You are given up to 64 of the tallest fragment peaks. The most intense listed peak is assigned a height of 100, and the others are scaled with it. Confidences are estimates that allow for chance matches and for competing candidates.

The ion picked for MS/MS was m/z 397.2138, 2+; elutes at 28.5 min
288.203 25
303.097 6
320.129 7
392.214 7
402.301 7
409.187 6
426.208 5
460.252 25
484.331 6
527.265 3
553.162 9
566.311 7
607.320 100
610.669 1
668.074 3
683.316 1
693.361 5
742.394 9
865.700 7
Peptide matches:
1) SVFGDIR, 99%
Modifications: none; Chemical formula: C35H56N10O11; Precursor mass error: +0.1 ppm; Matched intensity: 63%; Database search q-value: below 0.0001; Measured neutral mass: 792.413 Da
Matched peaks: 288.203 y2, 460.252 y4, 607.320 y5

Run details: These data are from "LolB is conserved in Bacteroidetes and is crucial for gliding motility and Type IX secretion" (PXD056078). Species of origin: Flavobacterium johnsoniae. Enzyme: trypsin. Instrument of acquisition: timsTOF Pro.